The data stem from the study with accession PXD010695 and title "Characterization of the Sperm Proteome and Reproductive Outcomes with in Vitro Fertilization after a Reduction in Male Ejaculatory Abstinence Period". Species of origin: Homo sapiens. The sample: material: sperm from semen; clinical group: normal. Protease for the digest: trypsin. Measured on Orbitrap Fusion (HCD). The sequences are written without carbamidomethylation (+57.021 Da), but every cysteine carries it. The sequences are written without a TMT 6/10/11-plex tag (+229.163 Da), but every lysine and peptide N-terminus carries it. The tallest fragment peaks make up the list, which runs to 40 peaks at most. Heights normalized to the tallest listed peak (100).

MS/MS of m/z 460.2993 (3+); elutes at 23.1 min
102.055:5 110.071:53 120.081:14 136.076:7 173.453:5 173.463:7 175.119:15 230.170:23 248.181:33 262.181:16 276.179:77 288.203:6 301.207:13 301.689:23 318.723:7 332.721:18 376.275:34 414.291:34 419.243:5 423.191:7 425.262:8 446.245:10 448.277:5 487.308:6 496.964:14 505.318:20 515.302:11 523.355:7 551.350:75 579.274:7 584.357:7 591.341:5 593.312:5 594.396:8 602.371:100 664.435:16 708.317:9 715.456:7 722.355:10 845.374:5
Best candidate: ALHLLPEK
Probability: 99%
Close rivals: none found
Molecular formula: C59[13C]8H113N13[15N]2O15; Calculated monoisotopic mass: 1377.8750 Da; Error: +0.8 ppm; Matched intensity: 70%; Cleavages seen: 7 of 7; Organism: Homo sapiens; Order not shown by the fragments: none
Peaks accounted for:
| m/z | ion |
|---|---|
| 376.28 | y1 |
| 505.32 | y2 |
| 602.37 | y3 |
| 301.69 | y3++ |
| 715.46 | y4 |
| 301.21 | b1 |
| 414.29 | b2 |
| 551.35 | b3 |
| 276.18 | b3++ |
| 664.44 | b4 |
| 332.72 | b4++ |
| 487.31 | y2-H2O |
| 584.36 | y3-H2O |
| 523.36 | a3 |
| 102.06 | immonium E |
| 110.07 | immonium H |
| 230.17 | cleaved tag |